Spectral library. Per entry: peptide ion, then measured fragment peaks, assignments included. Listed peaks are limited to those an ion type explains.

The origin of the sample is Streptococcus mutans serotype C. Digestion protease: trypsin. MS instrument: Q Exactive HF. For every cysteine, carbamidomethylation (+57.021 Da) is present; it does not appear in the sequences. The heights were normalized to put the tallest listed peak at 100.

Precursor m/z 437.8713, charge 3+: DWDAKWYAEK
	102.0550 ... 9 "E immonium"
	129.1023 ... 100 "y1-H2O"
	130.0861 ... 24 "y1-NH3"
	136.0756 ... 38 "Y immonium"
	147.1124 ... 29 "y1"
	159.0914 ... 23 "W immonium"
	258.1453 ... 13 "y2-H2O"
	274.1187 ... 31 "a2"
	284.1022 ... 3 "b2-H2O"
	347.1910 ... 11 "y3"
	505.7475 ... 5 "y8 2+"
	510.2552 ... 15 "y4"
	696.3345 ... 22 "y5"
Est. probability: 0.99

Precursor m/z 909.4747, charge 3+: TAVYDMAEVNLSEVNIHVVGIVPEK
	227.1023 ... 15 "int(PE)"
	228.1350 ... 13 "int(NL)"
	272.1591 ... 36 "b3"
	279.0977 ... 9 "int(YD)"
	373.2073 ... 100 "y3"
	378.1653 ... 17 "int(VYD)"
	447.1533 ... 6 "int(DMAE)"
	472.2747 ... 21 "y4"
	532.2405 ... 6 "b5-H2O"
	642.3793 ... 13 "y6"
	741.4487 ... 16 "y7"
	977.5787 ... 18 "y9"
	1204.6860 ... 12 "y11"
	1303.7599 ... 12 "y12"
	1432.7944 ... 5 "y13"
	1519.8483 ... 23 "y14"
	1632.9111 ... 6 "y15"
	1746.9581 ... 13 "y16"
Est. probability: 0.99